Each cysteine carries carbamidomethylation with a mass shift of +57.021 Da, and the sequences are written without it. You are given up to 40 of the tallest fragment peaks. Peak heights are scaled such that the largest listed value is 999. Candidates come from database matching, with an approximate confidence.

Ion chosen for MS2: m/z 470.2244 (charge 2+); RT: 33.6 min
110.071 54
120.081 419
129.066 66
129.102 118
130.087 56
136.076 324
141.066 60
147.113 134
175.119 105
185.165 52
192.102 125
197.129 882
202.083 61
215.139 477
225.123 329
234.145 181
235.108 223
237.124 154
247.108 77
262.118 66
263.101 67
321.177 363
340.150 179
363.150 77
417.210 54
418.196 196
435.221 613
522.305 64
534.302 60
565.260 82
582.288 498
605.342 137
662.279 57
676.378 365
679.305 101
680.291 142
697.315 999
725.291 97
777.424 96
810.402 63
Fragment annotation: 147.113: y(1) | 234.145: y(2) | 321.177: y(3) | 435.221: y(4) | 582.288: y(5) | 697.315: y(6) | 810.402: y(7) | 129.102: y(1)-H2O | 130.087: y(1)-NH3 | 417.210: y(4)-H2O | 418.196: y(4)-NH3 | 565.260: y(5)-NH3 | 679.305: y(6)-H2O | 680.291: y(6)-NH3 | 225.123: b(2)-H2O | 340.150: b(3)-H2O | 215.139: a(2) | 202.083: internal-NS | 235.108: internal-DF-CO | 262.118: internal-FN | 263.101: internal-DF | 120.081: imm. F
Hits:
- Q[+0.9840]LDFNSSK: 0.99
Precursor error: -0.3 ppm
Explained intensity: 66%
Taxon: Homo sapiens
Observed mass: 938.434 Da

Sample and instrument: The sample derives from Homo sapiens. The protease here was trypsin. Acquired with HCD fragmentation.